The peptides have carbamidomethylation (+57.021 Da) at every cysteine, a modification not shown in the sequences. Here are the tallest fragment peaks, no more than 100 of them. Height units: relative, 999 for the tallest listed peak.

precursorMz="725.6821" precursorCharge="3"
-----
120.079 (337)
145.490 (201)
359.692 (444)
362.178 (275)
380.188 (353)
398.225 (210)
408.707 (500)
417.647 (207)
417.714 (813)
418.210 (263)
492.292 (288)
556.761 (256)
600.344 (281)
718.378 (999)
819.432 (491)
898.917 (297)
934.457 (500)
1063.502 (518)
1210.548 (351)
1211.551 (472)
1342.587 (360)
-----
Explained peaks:
ion	m/z
y4	492.292
y6 +PE	718.378
y6^2+	359.692
y7 +T	819.432
y8 +D	934.457
y9 +E	1063.502
y10 +F	1210.548
b3 +ELH	380.188
b7^2+	417.714
b9^2+ +MF	556.761
b3-H2O	362.178
b7-H2O^2+	408.707
F immonium	120.079
y10 iso1	1211.551
Top hit: ELHGFIHMFEDTPEFVAR
Certainty: strong
Alternative assignments: none found
Formula: C100H143N25O28S
Calculated mass: 2174.0255 Da
Mass error: -0.5 ppm
Cleavages seen: 8 of 17
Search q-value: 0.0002
Neutral mass: 2174.024 Da

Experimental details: Proteolytic enzyme: trypsin. Acquired on Orbitrap Exploris 480 with HCD.